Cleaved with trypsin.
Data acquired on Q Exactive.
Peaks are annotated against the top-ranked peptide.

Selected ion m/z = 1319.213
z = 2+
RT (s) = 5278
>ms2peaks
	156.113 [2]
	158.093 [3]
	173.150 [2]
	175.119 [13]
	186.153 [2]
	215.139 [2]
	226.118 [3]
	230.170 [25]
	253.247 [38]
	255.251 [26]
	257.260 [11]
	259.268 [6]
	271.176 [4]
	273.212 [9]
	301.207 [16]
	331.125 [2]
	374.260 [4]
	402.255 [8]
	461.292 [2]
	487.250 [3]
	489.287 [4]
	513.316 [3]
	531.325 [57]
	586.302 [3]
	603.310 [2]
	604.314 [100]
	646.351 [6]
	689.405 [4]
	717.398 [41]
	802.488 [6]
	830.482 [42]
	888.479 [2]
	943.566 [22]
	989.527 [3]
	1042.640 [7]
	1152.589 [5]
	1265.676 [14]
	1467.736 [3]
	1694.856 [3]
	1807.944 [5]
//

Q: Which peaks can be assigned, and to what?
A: 175.119: y1 | 531.325: y5 | 646.351: y6 | 888.479: y8 | 989.527: y9 | 1152.589: y10 | 1265.676: y11 | 1467.736: y13 | 1694.856: y15 | 1807.944: y16 | 301.207: b1 | 402.255: b2 | 489.287: b3 | 604.314: b4 | 717.398: b5 | 830.482: b6 | 943.566: b7 | 1042.640: b8 | 158.093: y1-NH3 | 271.176: y2-NH3 | 513.316: y5-H2O | 586.302: b4-H2O | 273.212: a1 | 374.260: a2 | 461.292: a3 | 689.405: a5 | 802.488: a6 | 215.139: int TL | 331.125: int QSD | 230.170: whole tag

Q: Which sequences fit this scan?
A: (tmt)-ATSDLLLVQSDLYTLEDGSVIR
Estimated confidence: 99%

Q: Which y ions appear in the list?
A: y1, y5, y6, y8, y9, y10, y11, y13, y15 and y16.